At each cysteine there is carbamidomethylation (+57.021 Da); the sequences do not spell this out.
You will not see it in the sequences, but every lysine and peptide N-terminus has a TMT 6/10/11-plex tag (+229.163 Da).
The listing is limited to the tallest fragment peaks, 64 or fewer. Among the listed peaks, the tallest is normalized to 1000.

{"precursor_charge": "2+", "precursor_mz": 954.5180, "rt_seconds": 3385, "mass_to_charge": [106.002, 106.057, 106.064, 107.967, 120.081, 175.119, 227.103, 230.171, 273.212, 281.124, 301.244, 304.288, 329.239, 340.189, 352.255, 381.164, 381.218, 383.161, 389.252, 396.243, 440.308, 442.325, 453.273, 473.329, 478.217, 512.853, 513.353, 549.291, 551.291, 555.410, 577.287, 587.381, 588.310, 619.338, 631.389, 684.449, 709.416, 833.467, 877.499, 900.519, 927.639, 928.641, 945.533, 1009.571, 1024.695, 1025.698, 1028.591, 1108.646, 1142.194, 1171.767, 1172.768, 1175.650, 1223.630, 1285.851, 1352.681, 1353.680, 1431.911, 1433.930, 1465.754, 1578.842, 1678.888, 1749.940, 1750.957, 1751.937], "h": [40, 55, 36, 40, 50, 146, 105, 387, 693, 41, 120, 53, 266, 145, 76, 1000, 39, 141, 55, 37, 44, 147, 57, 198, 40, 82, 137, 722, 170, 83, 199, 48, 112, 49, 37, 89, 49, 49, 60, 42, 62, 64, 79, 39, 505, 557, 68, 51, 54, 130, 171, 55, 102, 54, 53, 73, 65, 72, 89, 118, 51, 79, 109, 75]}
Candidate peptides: {"PLFQFFVPDALNDR": 0.45}
Measured neutral mass: 1907.021 Da
What each peak is: tag ion 230.171, y1 175.119, y5 588.310, b7 1108.646, F immonium 120.081, b3 587.381, b2 440.308, b6 1009.571

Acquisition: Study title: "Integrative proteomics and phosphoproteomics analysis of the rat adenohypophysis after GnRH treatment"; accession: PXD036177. Organism of origin: Rattus norvegicus. The protease used was trypsin. Setup: Q Exactive HF, HCD.